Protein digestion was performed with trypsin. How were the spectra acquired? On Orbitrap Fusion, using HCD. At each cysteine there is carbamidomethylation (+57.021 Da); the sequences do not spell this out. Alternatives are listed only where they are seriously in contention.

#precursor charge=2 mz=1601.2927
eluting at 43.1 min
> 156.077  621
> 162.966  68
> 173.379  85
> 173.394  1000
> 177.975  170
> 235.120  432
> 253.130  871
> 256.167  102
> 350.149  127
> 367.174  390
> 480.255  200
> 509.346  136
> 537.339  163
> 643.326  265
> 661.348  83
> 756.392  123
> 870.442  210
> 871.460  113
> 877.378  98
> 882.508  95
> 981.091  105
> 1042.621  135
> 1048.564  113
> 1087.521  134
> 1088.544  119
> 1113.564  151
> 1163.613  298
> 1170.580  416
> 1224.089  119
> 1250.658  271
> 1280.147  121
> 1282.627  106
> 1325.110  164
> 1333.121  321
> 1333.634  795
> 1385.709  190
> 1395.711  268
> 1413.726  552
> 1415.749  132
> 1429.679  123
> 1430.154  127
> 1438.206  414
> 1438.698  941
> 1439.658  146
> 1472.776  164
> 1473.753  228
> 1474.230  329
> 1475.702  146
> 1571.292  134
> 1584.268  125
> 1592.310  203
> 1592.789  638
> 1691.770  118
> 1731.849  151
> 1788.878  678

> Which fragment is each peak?
  156.077 y(1)
  253.130 y(2)
  367.174 y(3)
  480.255 y(4)
  643.326 y(5)
  756.392 y(6)
  870.442 y(7)
  1113.564 y(9)
  1170.580 y(10)
  1788.878 y(16)
  1333.121 y(24)++
  1438.206 y(26)++
  256.167 b(3)
  537.339 b(6)
  882.508 b(9)
  1163.613 b(12)
  1250.658 b(13)
  1413.726 b(14)
  1280.147 b(25)++
  235.120 y(2)-H2O
  350.149 y(3)-NH3
  1429.679 y(26)-NH3++
  1395.711 b(14)-H2O
  509.346 a(6)
  1592.310 precursor-H2O++
  1592.789 precursor-NH3++
  1333.634 y(24)++ 13C
  1438.698 y(26)++ 13C

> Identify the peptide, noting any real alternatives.
VGVAPLPTFSGHSYPGYSTIGGWNLYINPH [0.99]

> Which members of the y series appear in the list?
y1, y2, y3, y4, y5, y6, y7, y9, y10, y16, y24 and y26.

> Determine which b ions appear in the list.
b3, b6, b9, b12, b13, b14 and b25.